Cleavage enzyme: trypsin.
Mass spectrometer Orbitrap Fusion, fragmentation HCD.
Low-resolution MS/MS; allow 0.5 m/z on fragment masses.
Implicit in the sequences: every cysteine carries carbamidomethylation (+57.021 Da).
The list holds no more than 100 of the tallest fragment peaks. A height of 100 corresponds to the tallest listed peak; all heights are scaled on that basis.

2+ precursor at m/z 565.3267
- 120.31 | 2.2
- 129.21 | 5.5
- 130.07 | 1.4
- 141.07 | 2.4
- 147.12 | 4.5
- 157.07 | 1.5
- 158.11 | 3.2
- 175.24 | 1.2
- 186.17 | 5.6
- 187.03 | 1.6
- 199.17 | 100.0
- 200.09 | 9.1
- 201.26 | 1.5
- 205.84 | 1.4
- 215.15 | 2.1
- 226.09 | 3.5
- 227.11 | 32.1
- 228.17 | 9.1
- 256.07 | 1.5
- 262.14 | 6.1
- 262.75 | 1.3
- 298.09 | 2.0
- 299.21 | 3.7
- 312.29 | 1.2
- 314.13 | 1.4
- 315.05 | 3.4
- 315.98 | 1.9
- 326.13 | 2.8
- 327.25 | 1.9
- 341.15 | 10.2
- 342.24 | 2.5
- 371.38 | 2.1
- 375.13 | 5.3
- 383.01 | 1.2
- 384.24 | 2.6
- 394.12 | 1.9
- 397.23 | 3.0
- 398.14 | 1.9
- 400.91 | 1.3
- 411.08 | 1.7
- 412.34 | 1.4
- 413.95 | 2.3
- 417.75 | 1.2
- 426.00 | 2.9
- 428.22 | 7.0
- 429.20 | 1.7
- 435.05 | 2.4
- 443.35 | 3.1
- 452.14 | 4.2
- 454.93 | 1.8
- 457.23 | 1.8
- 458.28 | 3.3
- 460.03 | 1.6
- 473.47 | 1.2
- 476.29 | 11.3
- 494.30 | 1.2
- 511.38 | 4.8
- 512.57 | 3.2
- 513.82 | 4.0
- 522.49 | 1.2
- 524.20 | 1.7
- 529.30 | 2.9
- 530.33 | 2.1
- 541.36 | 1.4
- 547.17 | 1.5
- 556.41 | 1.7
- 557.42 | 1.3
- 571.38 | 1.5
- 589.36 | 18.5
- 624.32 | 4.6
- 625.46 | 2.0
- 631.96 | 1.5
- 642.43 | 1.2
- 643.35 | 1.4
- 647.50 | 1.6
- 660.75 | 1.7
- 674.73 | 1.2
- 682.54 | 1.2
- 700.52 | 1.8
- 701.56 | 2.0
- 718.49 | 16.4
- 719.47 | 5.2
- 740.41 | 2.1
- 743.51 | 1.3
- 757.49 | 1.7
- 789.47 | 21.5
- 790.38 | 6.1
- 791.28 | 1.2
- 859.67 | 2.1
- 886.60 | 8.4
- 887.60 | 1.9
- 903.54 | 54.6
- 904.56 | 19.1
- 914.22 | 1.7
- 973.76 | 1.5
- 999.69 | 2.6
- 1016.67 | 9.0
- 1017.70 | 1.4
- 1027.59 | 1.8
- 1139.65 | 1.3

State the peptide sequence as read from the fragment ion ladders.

Precursor neutral mass is 1128.639 Da (m/z 565.3267, charge state 2+).

y series from the C-terminal end, starting value H2O + H+ (19.018):
y1 147.12: +128.10 = K/Q
y2 262.14: +115.02 = D
y3 375.13: +112.99 = L/I
y4 476.29: +101.16 = T
y5 589.36: +113.07 = L/I
y6 718.49: +129.13 = E
y7 789.47: +70.98 = A
y8 903.54: +114.07 = N
y9 1016.67: +113.13 = L/I
From the end of the y ladder to the whole peptide (MH+): 112.98 = L/I

b ions: N-terminus first, starting mass one proton (1.007):
b2 227.11: +226.10 = tentatively E + P, or L/I + L/I, order unknown
b3 341.15: +114.04 = N

Peptide: LLNAEITLDK | calculated mass: 1128.639 Da. Telling L from I or K from Q takes more than these masses.

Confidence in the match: confident
Marked peaks:
199.17  a2+
903.54  y8+
227.11  b2+
789.47  y7+
904.56  y8+ isotope
589.36  y5+
718.49  y6+
476.29  y4+
341.15  b3+
1016.67  y9+
886.60  y8-NH3+
262.14  y2+
790.38  y7+ isotope
129.21  y1-H2O+
375.13  y3+
719.47  y6+ isotope
147.12  y1+
458.28  y4-H2O+
384.24  a4+
999.69  y9-NH3+
887.60  y8-NH3+ isotope
1017.70  y9+ isotope